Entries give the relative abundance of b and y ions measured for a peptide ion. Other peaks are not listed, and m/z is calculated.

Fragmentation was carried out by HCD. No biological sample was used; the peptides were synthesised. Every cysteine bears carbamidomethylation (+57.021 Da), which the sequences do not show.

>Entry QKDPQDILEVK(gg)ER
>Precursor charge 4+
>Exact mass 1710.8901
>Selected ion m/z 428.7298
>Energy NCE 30
mz|intensity|Annotation
175.119|2700|y1
235.124|300|b4^2
257.161|200|b2
273.653|500|y3^2
304.162|6298|y2
323.188|1500|y4^2
356.667|800|b6^2
372.188|1400|b3
413.209|1200|b7^2
444.251|1200|y6^2
469.241|3501|b4
469.751|400|b8^2
500.793|200|y7^2
534.272|200|b9^2
546.299|9999|y3
597.299|300|b5
645.368|8197|y4
712.326|1500|b6
774.410|6699|y5
825.410|1000|b7
887.495|2900|y6

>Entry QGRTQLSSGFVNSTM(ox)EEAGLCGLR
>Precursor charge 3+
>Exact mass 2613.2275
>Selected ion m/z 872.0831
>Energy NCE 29
mz|intensity|Annotation
175.119|3044|y1
345.224|2174|y3
458.236|2174|b9^2
505.255|4782|y4
531.770|1739|b10^2
618.339|2610|y5
638.326|1522|b12^2
675.361|9779|y6
681.842|1087|b13^2
684.379|2174|b6
746.398|9999|y7
771.411|1957|b7
858.443|1739|b8
875.440|5869|y8
915.464|4565|b9
1004.483|7392|y9
1062.533|8041|b10
1151.518|3044|y10
1161.601|5869|b11
1252.566|1522|y11
1339.598|3044|y12
1453.641|3696|y13

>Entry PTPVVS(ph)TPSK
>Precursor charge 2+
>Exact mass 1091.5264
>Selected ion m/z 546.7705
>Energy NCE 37
mz|intensity|Annotation
147.113|9999|y1
199.108|7997|b2
234.145|2199|y2
331.198|5800|y3
432.245|1600|y4
447.720|3501|y8^2
894.433|1999|y8

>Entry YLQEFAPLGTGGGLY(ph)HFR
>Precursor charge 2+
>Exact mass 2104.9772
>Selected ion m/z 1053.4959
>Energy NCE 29
mz|intensity|Annotation
175.119|300|y1
277.155|600|b2
322.187|300|y2
459.246|200|y3
534.256|1100|b4
677.819|2300|y12^2
681.324|700|b5
702.276|200|y4
713.337|800|y13^2
752.361|1500|b6
786.872|400|y14^2
872.381|500|y6
915.422|100|y16^2
929.403|600|y7
962.498|200|b8
986.424|1500|y8
1087.472|1000|y9
1120.567|200|b10
1144.494|2400|y10
1257.578|800|y11
1354.630|9999|y12
1425.667|2500|y13
1572.736|1100|y14
1701.778|300|y15

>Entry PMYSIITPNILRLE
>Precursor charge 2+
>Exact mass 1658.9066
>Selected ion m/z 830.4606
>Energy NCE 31
mz|intensity|Annotation
229.101|5898|b2
392.164|3601|b3
417.246|500|y3
479.196|4399|b4
530.330|400|y4
592.280|2300|b5
705.364|1200|b6
757.457|300|y6
806.412|600|b7
854.509|8500|y7
955.557|8700|y8
1068.641|9999|y9
1181.725|2400|y10
1268.757|3401|y11
1431.821|3401|y12
1562.861|500|y13

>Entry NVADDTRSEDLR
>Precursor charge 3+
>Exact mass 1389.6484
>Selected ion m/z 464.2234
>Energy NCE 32
mz|intensity|Annotation
175.119|1100|y1
214.119|1000|b2
288.203|9999|y2
388.206|200|y6^2
403.230|300|y3
438.730|4299|y7^2
496.244|1300|y8^2
553.757|1300|y9^2
589.276|7499|y10^2
619.305|500|y5
638.810|500|y11^2

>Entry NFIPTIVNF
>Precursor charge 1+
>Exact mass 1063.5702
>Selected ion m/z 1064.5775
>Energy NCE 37
mz|intensity|Annotation
166.086|500|y1
262.119|9999|b2
280.129|1800|y2
375.203|8398|b3
379.198|500|y3
573.303|600|b5
690.382|500|y6

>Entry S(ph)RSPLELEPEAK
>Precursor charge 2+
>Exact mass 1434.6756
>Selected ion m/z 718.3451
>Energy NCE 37
mz|intensity|Annotation
147.113|3798|y1
218.150|8100|y2
347.193|1000|y3
411.139|3601|b3
432.205|400|b7^2
444.245|9999|y4
496.726|400|b8^2
573.288|500|y5
621.276|900|b5
686.372|700|y6
750.318|2800|b6
815.415|600|y7
863.402|2099|b7
992.445|5800|b8
1025.551|1800|y9
1218.540|1400|b10

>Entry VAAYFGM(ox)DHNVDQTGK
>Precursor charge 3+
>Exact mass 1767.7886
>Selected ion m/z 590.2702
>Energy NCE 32
mz|intensity|Annotation
147.113|1000|y1
171.113|9999|b2
204.134|2900|y2
242.150|3000|b3
305.182|2600|y3
405.213|200|b4
433.241|1800|y4
449.723|600|y8^2
507.236|400|y9^2
548.267|1800|y5
580.754|600|y10^2
609.264|4699|y11^2
647.336|800|y6
682.799|8197|y12^2
761.379|1400|y7
764.330|3701|y13^2
799.849|5600|y14^2
835.367|2500|y15^2
898.438|1200|y8
1013.465|800|y9
1160.500|200|y10
1217.521|800|y11
1364.590|300|y12